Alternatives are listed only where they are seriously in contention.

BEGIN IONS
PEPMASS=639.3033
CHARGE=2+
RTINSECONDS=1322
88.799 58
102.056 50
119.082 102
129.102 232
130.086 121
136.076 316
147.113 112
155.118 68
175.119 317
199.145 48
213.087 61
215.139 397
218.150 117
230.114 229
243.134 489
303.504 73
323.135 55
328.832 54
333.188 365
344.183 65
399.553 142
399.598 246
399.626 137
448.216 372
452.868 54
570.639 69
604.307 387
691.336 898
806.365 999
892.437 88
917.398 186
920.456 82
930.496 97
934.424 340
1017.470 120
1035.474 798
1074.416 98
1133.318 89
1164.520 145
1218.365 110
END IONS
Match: IETQDSGVDASR
P(correct): 99%
Formula: C50H84N16O23
Calculated monoisotopic mass: 1276.5895 Da
Precursor error: +2.0 ppm
Explained intensity: 70%
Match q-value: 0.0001
Source protein: DNA-directed RNA polymerases I, II, and III subunit RPABC3 (G4V892)
Location: 106-117
Order taken from the database: G7-V8, A10-S11
Annotation: 102.056 (imm(E)), 175.119 (y1), 215.139 (a2), 230.114 (TQ internal), 243.134 (b2), 333.188 (y3), 344.183 (b3), 448.216 (y4), 604.307 (y6), 691.336 (y7), 806.365 (y8), 917.398 (y9-NH3), 934.424 (y9), 1017.470 (y10-H2O), 1035.474 (y10), 1164.520 (y11)

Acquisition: In terms of species, the sample is from Schistosoma mansoni. Recorded for this sample: material: esophageal fragment; time: adult, 45 days after mouse infection. Protease used: trypsin.